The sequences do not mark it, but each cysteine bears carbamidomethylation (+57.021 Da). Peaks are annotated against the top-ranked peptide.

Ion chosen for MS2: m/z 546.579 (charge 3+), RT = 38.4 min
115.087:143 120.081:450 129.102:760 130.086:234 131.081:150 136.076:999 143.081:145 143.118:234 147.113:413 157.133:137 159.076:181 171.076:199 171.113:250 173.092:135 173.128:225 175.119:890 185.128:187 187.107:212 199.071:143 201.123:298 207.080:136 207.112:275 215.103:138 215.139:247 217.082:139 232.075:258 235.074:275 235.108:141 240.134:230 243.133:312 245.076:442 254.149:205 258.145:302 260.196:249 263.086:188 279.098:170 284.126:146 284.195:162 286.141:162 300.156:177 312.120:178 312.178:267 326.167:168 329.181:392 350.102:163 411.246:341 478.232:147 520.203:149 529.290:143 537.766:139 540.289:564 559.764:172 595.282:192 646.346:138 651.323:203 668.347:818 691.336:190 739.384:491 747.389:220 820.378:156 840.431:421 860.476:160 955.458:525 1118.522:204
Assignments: 175.119 -> y1, 312.178 -> y2, 411.246 -> y3, 540.289 -> y4, 668.347 -> y5, 739.384 -> y6, 840.431 -> y7, 955.458 -> y8, 478.232 -> y8^2, 1118.522 -> y9, 559.764 -> y9^2, 595.282 -> y10^2, 235.074 -> b2, 350.102 -> b3, 520.203 -> b5, 651.323 -> y5-17, 326.167 -> y5-17^2, 171.076 -> b2-64, 207.080 -> a2, 143.118 -> int VA-28, 171.113 -> int VA, 173.092 -> int TA, 187.107 -> int DV-28, 199.071 -> int DT-18, 207.112 -> int AY-28, 215.103 -> int DV, 217.082 -> int DT, 235.108 -> int AY, 279.098 -> int YD, 286.141 -> int DVA, 136.076 -> Imm-Y
Candidate: M[+15.9949]SDVAYDTAQEVHR
Certainty: 99%
Alternatives: none close
PTMs: oxidation on M1
Monoisotopic mass: 1636.7151 Da
Explained intensity: 54%
Bond coverage: 12 of 13
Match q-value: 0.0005
Order not shown by the fragments: M1-S2

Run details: The digestion used trypsin. Tandem mass spectra were obtained on Q Exactive Plus by means of HCD fragmentation.